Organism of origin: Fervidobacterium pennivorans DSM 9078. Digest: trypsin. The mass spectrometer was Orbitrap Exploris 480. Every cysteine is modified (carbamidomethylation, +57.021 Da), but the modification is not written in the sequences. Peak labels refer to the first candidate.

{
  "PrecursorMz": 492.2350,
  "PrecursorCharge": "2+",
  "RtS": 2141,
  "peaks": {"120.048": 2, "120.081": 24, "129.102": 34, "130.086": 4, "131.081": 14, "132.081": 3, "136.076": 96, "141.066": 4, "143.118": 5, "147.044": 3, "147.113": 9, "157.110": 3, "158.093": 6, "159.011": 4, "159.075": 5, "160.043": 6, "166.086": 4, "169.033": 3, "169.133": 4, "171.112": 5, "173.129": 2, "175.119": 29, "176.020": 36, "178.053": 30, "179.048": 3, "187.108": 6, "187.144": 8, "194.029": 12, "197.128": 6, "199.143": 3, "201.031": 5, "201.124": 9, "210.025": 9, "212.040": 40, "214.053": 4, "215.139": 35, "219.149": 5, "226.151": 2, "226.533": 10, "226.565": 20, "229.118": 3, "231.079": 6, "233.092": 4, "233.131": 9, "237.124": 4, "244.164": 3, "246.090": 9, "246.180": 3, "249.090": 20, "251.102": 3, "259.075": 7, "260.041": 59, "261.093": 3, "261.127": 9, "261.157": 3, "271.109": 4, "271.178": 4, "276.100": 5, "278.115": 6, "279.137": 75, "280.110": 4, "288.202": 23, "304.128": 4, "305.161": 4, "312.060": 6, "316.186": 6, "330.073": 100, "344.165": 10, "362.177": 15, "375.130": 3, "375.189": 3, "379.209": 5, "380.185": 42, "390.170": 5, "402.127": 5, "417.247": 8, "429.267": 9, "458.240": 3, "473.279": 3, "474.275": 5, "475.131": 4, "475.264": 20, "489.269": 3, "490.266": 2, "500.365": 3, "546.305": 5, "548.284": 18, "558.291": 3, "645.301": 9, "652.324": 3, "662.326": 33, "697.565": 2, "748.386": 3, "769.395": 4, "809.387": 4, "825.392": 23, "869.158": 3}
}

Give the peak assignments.
y1 +R: 175.12
y2 +I: 288.20
y3 +E: 417.25
y4 +M: 548.28
y5 +N: 662.33
y6 +Y: 825.39
b2 +GT: 159.08
y1-H2O: 157.11
y1-NH3: 158.09
y2-NH3: 271.18
y5-NH3: 645.30
b2-H2O: 141.07
b3-H2O: 304.13
a2: 131.08
internal NME: 375.13
imm(Y): 136.08

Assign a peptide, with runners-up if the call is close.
{"GTYNMEIR": "confident"}

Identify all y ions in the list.
y1, y2, y3, y4, y5 and y6.

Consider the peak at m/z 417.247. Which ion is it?
The peak at m/z 417.247 is assigned to y3, which represents the last 3 residues (EIR), charge 1+.

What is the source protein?
WD40-like repeat protein (Ferpe_0712, H9UBE2), residues 107 to 114.